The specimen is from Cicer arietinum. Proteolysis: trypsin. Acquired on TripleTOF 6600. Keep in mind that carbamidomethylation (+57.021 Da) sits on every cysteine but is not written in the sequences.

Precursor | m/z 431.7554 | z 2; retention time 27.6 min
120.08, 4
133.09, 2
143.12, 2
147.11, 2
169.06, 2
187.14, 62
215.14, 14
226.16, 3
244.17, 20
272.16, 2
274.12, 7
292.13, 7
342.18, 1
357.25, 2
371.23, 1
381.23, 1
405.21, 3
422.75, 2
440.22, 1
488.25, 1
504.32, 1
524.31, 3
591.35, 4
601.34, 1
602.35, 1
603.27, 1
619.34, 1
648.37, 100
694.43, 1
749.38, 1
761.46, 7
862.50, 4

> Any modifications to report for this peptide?
The answer is no.

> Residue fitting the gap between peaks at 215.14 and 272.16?
The observed gap, 57.02, agrees with the residue mass of glycine (G), 57.02.

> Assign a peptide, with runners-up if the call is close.
TIGSFLPK, 99%

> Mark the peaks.
- 648.37: y6
- 187.14: a2
- 244.17: y2
- 215.14: b2
- 761.46: y7
- 274.12: int(GSF-H2O)
- 292.13: int(GSF)
- 862.50: parent
- 120.08: F immonium
- 591.35: y5
- 226.16: y2-H2O
- 405.21: int(IGSF)
- 147.11: y1
- 272.16: b3
- 357.25: y3
- 422.75: parent-H2O++
- 381.23: y7++
- 488.25: b5-H2O
- 504.32: y4
- 601.34: b6-H2O
- 619.34: b6

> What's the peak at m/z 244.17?
The peak at m/z 244.17 comes from y2, that is, the last 2 residues (PK), charge 1+.

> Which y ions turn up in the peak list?
y1, y2, y3, y4, y5, y6 and y7.